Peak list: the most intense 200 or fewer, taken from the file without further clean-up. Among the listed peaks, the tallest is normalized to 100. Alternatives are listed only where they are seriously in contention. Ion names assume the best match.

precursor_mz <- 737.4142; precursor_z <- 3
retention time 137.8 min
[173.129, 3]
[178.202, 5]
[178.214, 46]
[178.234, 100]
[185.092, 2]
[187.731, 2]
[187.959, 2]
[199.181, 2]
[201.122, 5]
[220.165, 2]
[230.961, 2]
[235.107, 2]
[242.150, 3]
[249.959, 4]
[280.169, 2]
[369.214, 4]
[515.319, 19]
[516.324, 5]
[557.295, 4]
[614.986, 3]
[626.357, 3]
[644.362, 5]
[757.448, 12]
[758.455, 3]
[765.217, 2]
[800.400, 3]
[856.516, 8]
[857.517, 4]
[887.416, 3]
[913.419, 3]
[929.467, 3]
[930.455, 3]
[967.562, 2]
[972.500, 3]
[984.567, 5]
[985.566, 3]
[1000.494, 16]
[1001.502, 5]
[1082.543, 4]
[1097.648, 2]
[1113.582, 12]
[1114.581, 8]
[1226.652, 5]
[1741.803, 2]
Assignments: y5+ at 515.319 | y6+ at 644.362 | y7+ at 757.448 | y8+ at 856.516 | y9+ at 984.567 | y10+ at 1097.648 | b2+ at 201.122 | b9+ at 929.467 | b10+ at 1000.494 | b11+ at 1113.582 | b11++ at 557.295 | b12+ at 1226.652 | y6-H2O+ at 626.357 | y9-NH3+ at 967.562 | a2+ at 173.129 | a10+ at 972.500 | int. PSLA at 369.214 | y5+ iso1 at 516.324 | y7+ iso1 at 758.455 | y8+ iso1 at 857.517 | y9+ iso1 at 985.566 | b10+ iso1 at 1001.502 | b11+ iso1 at 1114.581
Matches:
#1 LSGGEDKLEALLQVLEPSLAK: very high
Modifications: none
Molecular formula: C98H168N24O33
Share of listed intensity explained: 42%
Cleavages seen: 9 of 20
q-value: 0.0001
Organism: Arabidopsis thaliana
Order not fixed by the main ion series: L1-S2, G3-E9, P17-K21

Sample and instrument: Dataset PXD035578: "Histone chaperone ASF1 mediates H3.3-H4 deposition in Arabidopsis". The sample is from Arabidopsis thaliana. enzyme=trypsin. Method used for fragmentation: HCD.